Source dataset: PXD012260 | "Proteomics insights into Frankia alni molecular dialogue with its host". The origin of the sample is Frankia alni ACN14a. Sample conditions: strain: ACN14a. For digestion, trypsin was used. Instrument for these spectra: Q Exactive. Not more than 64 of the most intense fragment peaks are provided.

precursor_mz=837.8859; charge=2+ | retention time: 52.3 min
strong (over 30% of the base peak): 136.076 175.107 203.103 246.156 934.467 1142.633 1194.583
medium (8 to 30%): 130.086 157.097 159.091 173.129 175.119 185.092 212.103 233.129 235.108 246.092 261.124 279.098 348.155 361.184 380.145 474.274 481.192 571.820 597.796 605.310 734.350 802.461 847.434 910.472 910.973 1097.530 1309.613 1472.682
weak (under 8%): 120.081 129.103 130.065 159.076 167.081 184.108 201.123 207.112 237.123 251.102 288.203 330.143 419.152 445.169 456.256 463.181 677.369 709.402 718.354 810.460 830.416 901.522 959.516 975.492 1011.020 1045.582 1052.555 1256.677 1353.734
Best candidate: TTYDPYSIEMIDAR (prob. 99%)
Modifications: none
Explained intensity: 66%
Bonds covered: 11 of 13
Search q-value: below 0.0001
Source protein: Integral membrane protein (FRAAL0036, Q0RUM0)
Position in protein: 295-308
Organism: Frankia alni
Precursor neutral mass: 1673.757 Da
Identified fragments: 136.076 is immonium Y, 173.129 is SI-28 internal, 175.107 is a2, 175.119 is y1, 185.092 is b2-18, 201.123 is SI internal, 203.103 is b2, 233.129 is PY-28 internal, 246.156 is y2, 251.102 is YS internal, 261.124 is PY internal, 279.098 is YD internal, 348.155 is b3-18, 361.184 is y3, 380.145 is TYD internal, 456.256 is y4-18, 463.181 is b4-18, 481.192 is b4, 597.796 is y10^2, 605.310 is y5, 734.350 is y6, 830.416 is y7-17, 847.434 is y7, 934.467 is y8, 1097.530 is y9, 1194.583 is y10, 1309.613 is y11, 1472.682 is y12